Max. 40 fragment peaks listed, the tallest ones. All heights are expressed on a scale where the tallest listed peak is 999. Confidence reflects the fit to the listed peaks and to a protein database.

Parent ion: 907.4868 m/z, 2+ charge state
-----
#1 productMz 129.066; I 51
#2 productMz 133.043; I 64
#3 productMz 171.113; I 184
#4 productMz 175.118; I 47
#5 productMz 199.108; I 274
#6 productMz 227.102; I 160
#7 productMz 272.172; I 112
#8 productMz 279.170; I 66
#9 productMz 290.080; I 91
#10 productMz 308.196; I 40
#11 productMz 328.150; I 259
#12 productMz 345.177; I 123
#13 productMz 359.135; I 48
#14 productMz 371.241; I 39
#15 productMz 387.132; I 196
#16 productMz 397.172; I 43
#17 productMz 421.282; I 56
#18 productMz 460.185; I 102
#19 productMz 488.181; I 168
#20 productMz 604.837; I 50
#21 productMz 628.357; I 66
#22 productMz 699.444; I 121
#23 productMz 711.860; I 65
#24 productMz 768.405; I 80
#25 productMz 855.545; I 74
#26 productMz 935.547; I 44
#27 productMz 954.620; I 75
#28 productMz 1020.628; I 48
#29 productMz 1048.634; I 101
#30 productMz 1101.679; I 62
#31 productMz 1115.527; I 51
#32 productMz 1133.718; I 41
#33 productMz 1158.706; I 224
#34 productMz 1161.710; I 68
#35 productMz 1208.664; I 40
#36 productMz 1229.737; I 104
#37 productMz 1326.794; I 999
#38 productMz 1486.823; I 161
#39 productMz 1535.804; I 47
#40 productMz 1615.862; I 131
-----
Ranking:
- TPEC[+57.0215]PAGFVRPPLIIF	99%
Modifications: carbamidomethylation on C4; Formula: C86H132N20O21S; Matched intensity: 83%; Protein: Autotaxin (ENPP2, A0A8C0YTW1); Protein's organism: Canis lupus; Neutral mass: 1812.959 Da; Cleavage: one end was not made by the enzyme
Peak annotations: 129.07 int(AG), 133.04 imm(C(cam)), 171.11 a2, 199.11 b2, 227.10 int(PE), 279.17 y2, 290.08 int(EC[+57.0215]), 308.20 int(PPL), 328.15 b3, 387.13 int(PEC[+57.0215]), 421.28 int(PPLI), 460.19 a4, 488.18 b4, 628.36 int(PAGFVR), 699.44 y6, 711.86 b13²⁺, 768.41 b14²⁺, 855.55 y7, 954.62 y8, 1101.68 y9, 1115.53 b10, 1158.71 y10, 1229.74 y11, 1326.79 y12, 1486.82 y13, 1535.80 b14, 1615.86 y14

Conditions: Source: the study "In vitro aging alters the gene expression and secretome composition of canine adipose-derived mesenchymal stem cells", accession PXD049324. The biological source of the sample is Canis lupus familiaris. The study asks how in vitro aging (serial passaging) of canine adipose-derived mesenchymal stem cells changes their gene expression and secretome. Conditioned serum-free medium was collected from cells of six donors at passages 3 and 6 and analysed by LC-MS/MS proteomics. Conditions of this sample: strain: adipose-derived mesenchymal stem cells; material: secretome (conditioned culture medium); health: healthy donor; medium: serum-free DMEM low glucose, 48 h; extract: TCA/deoxycholate protein precipitation, trypsin digest. Enzymatic digestion was performed using trypsin. For these measurements the instrument was Q Exactive Plus.